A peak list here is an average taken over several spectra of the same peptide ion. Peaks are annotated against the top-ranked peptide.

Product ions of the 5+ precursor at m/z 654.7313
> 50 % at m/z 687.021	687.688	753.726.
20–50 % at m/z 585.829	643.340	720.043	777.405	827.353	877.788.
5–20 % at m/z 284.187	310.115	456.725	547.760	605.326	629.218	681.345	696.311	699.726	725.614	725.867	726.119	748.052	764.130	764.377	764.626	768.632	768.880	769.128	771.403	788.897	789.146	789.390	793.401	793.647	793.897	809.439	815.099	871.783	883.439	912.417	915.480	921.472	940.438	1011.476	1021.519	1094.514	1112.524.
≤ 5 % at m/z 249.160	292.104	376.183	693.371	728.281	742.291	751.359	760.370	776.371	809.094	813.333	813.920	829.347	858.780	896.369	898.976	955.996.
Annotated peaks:
693.37,y6
585.83,y10++
643.34,y11++ +D
605.33,y16+++
687.02,y18+++ +MN
720.04,y19+++ +V
753.73,y20+++ +T
777.41,y21+++ +A
815.10,y22+++ +L
858.78,y23+++ +M
877.79,y24+++ +G
921.47,y25+++ +M
696.31,b7
827.35,b8 +M
940.44,b9 +L
1011.48,b10 +A
1112.52,b11 +T
883.44,b25+++
898.98,y16-NH3++
956.00,y17-NH3++
1021.52,y18-NH3++
1094.51,b11-H2O
547.76,b11-H2O++
310.12,internal GDH
Peptide candidates:
#1 VVGDHMGMLATVMNGLAMRDALHRAYVNAR | probable, 90%
Modified residues: none | Order not fixed by the main ion series: V1-H5, M13-N14, G15-R19, A21-R24, Y26-R30

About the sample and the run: This sample is of Escherichia coli origin. Fragmented by HCD.